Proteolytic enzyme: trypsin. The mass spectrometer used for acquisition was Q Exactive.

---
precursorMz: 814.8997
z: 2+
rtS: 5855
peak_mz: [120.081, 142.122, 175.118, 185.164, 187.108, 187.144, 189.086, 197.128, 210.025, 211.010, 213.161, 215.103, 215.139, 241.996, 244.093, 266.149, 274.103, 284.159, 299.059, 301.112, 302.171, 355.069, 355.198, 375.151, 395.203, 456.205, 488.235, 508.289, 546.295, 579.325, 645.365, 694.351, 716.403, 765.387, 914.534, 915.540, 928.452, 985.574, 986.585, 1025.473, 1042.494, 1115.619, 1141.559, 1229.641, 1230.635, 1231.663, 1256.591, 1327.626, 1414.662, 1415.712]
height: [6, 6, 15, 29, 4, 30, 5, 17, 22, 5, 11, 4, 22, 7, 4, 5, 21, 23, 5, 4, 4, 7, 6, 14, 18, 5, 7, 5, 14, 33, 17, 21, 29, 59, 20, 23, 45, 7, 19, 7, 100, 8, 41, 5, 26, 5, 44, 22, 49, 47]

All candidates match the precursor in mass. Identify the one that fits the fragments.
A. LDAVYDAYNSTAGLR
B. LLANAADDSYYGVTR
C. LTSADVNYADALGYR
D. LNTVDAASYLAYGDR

C.

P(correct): 99%
Fragment annotation: 1042.494 y9 | 765.387 y7 | 1414.662 y13 | 928.452 y8 | 1256.591 y11 | 1141.559 y10 | 579.325 y5 | 187.144 a2 | 284.159 b3-18 | 215.139 b2 | 1327.626 y12 | 694.351 y6 | 274.103 internal SAD | 395.203 y3 | 197.128 b2-18 | 175.118 y1 | 375.151 internal TSAD | 488.235 b5 | 1025.473 y9-17 | 355.198 b4-18 | 189.086 internal TS | 508.289 y4 | 187.108 internal DV-28 | 215.103 internal DV | 302.171 b3
Likely also present: VIGQDEAVVAVSNAVR/2 at m/z 813.94, with 213.161 b2 | 645.365 y6 | 716.403 y7 | 985.574 y10 | 1229.641 y12